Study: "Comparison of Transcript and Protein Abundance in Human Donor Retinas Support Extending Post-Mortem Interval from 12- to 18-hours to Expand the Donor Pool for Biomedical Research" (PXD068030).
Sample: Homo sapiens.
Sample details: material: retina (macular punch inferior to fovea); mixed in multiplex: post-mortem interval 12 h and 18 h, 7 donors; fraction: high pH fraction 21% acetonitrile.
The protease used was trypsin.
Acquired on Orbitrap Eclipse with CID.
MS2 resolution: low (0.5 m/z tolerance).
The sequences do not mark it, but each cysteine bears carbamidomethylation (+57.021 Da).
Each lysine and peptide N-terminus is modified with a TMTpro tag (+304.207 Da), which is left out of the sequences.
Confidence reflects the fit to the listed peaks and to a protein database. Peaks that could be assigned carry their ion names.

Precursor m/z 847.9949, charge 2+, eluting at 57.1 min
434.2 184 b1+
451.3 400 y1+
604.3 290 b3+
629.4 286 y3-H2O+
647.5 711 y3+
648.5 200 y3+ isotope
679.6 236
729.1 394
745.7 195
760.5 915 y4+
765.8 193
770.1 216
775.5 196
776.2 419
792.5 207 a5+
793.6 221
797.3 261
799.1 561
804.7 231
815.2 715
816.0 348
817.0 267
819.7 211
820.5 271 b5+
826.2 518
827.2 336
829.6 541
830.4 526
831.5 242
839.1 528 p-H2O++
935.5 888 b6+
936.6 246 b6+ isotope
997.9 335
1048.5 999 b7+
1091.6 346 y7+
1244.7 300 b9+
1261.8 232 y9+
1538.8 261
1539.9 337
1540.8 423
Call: EGISEDLPVK 99%
Chemical formula: C63[13C]14H129N13[15N]4O24
Calculated mass: 1693.9747 Da
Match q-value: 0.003
Protein's organism: Homo sapiens
Observed mass: 1693.975 Da
Residues whose order the peaks leave open: G2-I3, S4-E5, P8-V9